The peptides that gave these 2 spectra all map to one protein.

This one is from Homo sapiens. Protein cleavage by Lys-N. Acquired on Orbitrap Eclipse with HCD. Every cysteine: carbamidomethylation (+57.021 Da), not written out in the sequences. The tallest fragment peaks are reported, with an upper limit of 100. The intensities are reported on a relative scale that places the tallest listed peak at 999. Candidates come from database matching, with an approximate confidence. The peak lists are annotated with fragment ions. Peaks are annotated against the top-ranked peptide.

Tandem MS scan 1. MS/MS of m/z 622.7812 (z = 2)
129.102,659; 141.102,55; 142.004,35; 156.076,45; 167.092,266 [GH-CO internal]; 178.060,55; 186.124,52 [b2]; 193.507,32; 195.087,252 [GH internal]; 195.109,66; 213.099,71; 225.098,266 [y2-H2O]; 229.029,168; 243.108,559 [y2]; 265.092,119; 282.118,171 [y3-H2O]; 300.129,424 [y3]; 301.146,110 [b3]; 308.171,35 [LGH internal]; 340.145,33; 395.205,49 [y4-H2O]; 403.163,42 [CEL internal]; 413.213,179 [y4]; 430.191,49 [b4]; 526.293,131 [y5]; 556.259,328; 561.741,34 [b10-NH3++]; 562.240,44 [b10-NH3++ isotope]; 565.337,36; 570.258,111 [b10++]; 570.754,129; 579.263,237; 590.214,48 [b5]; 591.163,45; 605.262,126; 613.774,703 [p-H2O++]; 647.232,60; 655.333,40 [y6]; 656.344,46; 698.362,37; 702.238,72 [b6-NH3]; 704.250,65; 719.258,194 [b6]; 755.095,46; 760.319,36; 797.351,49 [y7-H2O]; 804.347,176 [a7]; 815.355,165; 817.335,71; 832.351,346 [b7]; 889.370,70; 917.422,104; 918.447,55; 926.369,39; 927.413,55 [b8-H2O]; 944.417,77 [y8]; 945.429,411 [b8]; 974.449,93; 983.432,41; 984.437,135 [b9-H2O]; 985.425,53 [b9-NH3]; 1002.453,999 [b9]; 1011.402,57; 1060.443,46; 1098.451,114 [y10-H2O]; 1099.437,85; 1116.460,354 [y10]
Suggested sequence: KGDECELLGHS, high

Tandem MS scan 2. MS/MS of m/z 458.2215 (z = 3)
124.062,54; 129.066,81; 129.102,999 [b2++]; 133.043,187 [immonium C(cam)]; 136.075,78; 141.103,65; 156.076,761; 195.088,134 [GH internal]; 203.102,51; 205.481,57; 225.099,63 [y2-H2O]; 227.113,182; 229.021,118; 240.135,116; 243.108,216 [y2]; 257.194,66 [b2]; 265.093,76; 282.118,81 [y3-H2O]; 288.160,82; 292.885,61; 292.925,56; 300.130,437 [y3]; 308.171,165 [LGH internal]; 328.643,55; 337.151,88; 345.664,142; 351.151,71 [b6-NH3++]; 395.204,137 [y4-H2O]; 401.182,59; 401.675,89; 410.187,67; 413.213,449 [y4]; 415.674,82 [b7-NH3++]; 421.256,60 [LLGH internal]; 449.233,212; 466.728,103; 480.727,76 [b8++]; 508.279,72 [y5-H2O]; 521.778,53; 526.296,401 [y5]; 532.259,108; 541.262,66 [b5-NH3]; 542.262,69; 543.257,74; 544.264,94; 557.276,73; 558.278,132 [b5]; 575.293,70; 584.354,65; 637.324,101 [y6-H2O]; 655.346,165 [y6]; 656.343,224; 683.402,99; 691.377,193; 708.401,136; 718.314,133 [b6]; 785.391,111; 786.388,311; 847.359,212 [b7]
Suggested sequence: KKGDECELLGHS, high

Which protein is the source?
Elongation factor Tu, mitochondrial (TUFM, P49411).

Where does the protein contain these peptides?
KKGDECELLGHS (288-299), KGDECELLGHS (289-299).

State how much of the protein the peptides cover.
12 of 455 residues (3%).